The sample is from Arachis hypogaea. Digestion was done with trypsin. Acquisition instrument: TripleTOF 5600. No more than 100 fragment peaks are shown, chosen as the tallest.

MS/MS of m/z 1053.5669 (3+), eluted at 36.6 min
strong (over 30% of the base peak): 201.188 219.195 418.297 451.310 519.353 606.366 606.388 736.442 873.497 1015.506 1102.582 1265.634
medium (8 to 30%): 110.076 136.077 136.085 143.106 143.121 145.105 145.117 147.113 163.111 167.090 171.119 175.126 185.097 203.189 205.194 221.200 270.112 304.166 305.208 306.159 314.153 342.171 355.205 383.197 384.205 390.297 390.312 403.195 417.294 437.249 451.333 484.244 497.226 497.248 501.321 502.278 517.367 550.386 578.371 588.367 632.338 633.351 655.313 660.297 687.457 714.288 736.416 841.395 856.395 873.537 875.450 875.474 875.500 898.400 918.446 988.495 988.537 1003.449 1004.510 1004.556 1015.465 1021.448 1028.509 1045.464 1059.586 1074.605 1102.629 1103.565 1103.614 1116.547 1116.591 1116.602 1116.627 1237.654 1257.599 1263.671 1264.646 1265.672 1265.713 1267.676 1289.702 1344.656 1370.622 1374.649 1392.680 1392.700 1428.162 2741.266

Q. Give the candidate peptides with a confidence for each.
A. (+304.21)-LTSPGDLNYPSFAVEFGADHGEVK(+304.21), probability 0.99

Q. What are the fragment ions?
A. {"451.31": "y1+", "550.39": "y2+", "736.44": "y4+", "873.50": "y5+", "988.54": "y6+", "1059.59": "y7+", "1116.59": "y8+", "1263.67": "y9+", "632.34": "y9++", "1392.70": "y10+", "418.30": "b1+", "519.35": "b2+", "606.37": "b3+", "875.47": "b6+", "1265.67": "b9+", "588.37": "b3-H2O+", "390.30": "a1+", "578.37": "a3+", "403.20": "int. PSFA", "660.30": "int. PGDLNY", "136.08": "imm(Y)"}

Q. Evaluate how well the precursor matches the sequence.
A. Theory gives m/z 1053.5467; the error is then +19.2 ppm.

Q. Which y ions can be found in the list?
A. y1, y2, y4, y5, y6, y7, y8, y9 and y10.